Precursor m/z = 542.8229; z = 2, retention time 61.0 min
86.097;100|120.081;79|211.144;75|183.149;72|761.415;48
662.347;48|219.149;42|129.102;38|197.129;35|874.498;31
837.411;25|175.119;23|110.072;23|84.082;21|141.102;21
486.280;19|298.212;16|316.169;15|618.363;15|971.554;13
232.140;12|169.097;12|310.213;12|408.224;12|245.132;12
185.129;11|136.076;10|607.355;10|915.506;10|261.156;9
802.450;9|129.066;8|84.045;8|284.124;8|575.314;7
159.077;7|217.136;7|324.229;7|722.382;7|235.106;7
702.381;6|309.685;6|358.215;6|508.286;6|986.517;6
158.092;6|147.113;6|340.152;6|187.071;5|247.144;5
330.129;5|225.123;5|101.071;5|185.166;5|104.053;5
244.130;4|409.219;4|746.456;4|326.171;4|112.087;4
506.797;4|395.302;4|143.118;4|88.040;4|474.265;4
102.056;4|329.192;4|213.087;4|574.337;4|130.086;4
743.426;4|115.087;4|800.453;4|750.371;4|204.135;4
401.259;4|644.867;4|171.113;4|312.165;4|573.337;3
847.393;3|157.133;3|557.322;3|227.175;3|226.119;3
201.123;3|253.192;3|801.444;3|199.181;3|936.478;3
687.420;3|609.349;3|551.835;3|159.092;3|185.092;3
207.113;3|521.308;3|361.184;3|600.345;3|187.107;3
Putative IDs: {"IPLVSTLEGR": "99%"}
Calculated monoisotopic mass: 1083.6288 Da; Matched intensity: 42%; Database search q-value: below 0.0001; Organism: Myxococcus xanthus
Marked peaks:
m/z 175.12: y1
m/z 232.14: y2
m/z 361.18: y3
m/z 474.27: y4
m/z 575.31: y5
m/z 662.35: y6
m/z 761.42: y7
m/z 874.50: y8
m/z 971.55: y9
m/z 486.28: y9(2+)
m/z 211.14: b2
m/z 324.23: b3
m/z 158.09: y1-17
m/z 183.15: a2
m/z 310.21: internal-PLV
m/z 84.05: imm E-18
m/z 86.10: imm L/I
m/z 102.06: imm E
m/z 112.09: imm R-17

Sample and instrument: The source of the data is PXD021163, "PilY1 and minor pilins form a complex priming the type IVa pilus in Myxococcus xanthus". The sample under study is from Myxococcus xanthus DK 1622. The sample: strain: DK1622 derivative. The digest was prepared with trypsin. Acquisition instrument: Q Exactive.